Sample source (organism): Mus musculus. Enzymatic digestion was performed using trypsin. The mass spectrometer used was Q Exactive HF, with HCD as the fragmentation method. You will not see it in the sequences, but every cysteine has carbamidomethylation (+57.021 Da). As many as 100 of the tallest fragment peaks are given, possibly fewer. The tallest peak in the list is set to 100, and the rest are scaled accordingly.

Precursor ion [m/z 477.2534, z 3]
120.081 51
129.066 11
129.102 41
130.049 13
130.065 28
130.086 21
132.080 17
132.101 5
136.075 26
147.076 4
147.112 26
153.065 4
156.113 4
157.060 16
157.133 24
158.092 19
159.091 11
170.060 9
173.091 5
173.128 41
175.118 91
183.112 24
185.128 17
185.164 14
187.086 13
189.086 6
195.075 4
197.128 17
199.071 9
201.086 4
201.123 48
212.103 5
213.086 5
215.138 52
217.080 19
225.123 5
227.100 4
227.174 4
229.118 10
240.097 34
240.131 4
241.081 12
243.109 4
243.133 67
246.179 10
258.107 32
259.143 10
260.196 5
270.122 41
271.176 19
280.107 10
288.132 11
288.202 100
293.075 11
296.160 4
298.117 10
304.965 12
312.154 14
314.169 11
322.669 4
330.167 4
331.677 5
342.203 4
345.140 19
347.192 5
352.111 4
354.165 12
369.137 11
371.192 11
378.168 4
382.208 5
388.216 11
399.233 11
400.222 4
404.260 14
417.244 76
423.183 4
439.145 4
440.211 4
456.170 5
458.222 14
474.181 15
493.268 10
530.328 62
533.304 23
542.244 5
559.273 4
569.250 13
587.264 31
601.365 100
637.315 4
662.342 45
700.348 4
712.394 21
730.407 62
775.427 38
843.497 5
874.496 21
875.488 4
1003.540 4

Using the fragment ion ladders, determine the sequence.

The 3+ precursor ion, m/z 477.2534, has neutral mass 1428.738 Da.

From a start of water plus a proton (19.018), the y ions read from the C-terminal end:
y1 175.118: +156.100 = R
y2 288.202: +113.084 = L/I
y3 417.244: +129.042 = E
y4 530.328: +113.084 = L/I
y5 601.365: +71.037 = A
y6 730.407: +129.042 = E
y7 843.497: +113.090 = L/I
From the last y ion to the whole peptide (MH+): 586.25 = a gap, left open

Reading the b ions from the N-terminus, with a proton (1.007) as the start:
b2 201.123: +200.116 = possibly L/I + S, or T + V
b3 330.167: +129.044 = E
b4 458.222: +128.055 = Q
b5 587.264: +129.042 = E
b6 700.348: +113.084 = L/I

So far the sequence reads [200.116]EQELEALELR, with masses in place of the unread parts. L = Leu or Ile.

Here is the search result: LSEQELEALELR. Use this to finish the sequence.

Gap 200.116 -> LS (200.116)
Its calculated mass is 1428.746 Da, and the precursor gives 1428.738.

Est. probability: 0.99
Explained peaks:
157.133  int(AL-28)
158.092  y1-17
173.091  int(EA-28)
173.128  a2
175.118  y1
183.112  b2-18
185.128  int(AL)
189.086  int(SE-28)
199.071  int(SE-18)
201.086  int(EA)
201.123  b2
215.138  int(EL-28)
217.080  int(SE)
225.123  int(EL-18)
240.097  int(EQ-18)
243.133  int(EL)
258.107  int(EQ)
271.176  y2-17
288.202  y2
296.160  int(LEA-18)
312.154  b3-18
314.169  int(LEA)
330.167  b3
345.140  int(SEQ)
371.192  int(QEL)
399.233  y3-18
400.222  y3-17
417.244  y3
440.211  b4-18
458.222  b4
474.181  int(SEQE)
530.328  y4
559.273  a5
569.250  b5-18
587.264  b5
601.365  y5
700.348  b6
712.394  y6-18
730.407  y6
843.497  y7